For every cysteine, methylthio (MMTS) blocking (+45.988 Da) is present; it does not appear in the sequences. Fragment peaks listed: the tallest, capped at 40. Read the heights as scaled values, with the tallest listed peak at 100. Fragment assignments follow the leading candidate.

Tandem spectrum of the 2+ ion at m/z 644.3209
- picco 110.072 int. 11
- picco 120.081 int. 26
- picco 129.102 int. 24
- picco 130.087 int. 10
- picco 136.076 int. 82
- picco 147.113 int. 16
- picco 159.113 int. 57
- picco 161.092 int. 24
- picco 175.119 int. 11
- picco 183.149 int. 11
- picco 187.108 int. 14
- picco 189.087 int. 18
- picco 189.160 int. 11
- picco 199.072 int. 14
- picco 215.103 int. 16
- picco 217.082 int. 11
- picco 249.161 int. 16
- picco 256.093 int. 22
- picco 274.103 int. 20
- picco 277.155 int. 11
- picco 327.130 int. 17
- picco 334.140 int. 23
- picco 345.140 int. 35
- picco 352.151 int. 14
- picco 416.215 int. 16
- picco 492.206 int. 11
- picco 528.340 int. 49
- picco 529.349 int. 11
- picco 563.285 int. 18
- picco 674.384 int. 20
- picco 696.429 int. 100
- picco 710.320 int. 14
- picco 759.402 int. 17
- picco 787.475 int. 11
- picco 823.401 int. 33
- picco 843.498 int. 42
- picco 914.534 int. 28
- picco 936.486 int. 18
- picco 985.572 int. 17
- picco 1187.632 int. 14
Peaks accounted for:
* 136.076 = imm. Y
* 823.401 = y7
* 120.081 = imm. F
* 161.092 = a2
* 129.102 = y1-H2O
* 334.140 = b3-H2O
* 936.486 = y8
* 189.087 = b2
* 563.285 = y5
* 759.402 = y7-CH4SO
* 416.215 = y4
* 147.113 = y1
* 710.320 = y6
* 352.151 = b3
* 130.087 = y1-NH3
Interpretation: TSYIIM[+15.9949]FGPDK
Confidence in the match: 0.99
Other contenders: none found
Calculated mass: 1286.6217 Da; Matched intensity: 38%; Bond coverage: 7 of 10; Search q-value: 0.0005; Protein match: Calmegin (CLGN, O14967); Residues: 174-184; Species: Homo sapiens; Order not shown by the fragments: T1-S2, G8-D10

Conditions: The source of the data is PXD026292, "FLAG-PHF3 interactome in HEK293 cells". This sample is of Homo sapiens origin. Recorded for this sample: strain: HEK293T; material: cells (anti-FLAG immunoprecipitate); time: 48 h after transfection. For digestion, trypsin was used. The measurements used Q Exactive as the mass spectrometer and HCD for fragmentation.